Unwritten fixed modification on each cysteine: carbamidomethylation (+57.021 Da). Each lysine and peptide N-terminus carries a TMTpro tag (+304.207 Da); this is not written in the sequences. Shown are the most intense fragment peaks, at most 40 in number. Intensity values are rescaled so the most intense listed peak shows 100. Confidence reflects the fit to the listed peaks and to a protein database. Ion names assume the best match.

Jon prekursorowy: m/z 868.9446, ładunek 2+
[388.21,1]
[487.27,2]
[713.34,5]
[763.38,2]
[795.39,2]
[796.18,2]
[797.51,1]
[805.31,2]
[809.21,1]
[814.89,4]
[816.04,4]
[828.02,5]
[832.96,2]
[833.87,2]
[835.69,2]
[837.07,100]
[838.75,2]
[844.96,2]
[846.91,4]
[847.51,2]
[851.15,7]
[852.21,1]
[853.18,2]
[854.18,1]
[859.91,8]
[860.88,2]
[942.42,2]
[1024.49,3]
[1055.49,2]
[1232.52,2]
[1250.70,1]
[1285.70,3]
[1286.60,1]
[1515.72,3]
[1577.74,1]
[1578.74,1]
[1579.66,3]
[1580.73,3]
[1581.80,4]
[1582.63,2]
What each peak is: y4 487.27, y6 +PE 713.34, y9 +IQT 1055.49, y11 +TE 1285.70, b4 795.39, b6 +QT 1024.49, prec-18^2 859.91, y11+i 1286.60
Likeliest peptide: M[Oxidation]TEIQTPENTPR
How sure: very likely, 90%
Runners-up: none found
Mods: oxidation on M1 | Monoisotopic mass: 1735.8735 Da | From protein: Structural maintenance of chromosomes protein 4 (SMC4, Q9NTJ3) | Position in protein: 681-692 | Measured neutral mass: 1735.875 Da | Order taken from the database: T2-E3, Q5-T6, P7-E8, N9-R12

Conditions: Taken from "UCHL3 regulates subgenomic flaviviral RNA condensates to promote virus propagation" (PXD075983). Sampled organism(s): Homo sapiens. Recorded for this sample: strain: HEK293; material: streptavidin pulldown of cell lysate; extract: biotinylated proteins (BASU proximity labelling, streptavidin enrichment); mixed conditions: ZIKV sfRNA-BoxB or control RNA motif, Zika virus or mock infection. enzyme=trypsin. MS instrument: Q Exactive HF | fragmentation: CID. The fragment scans are low resolution (about ±0.5 m/z).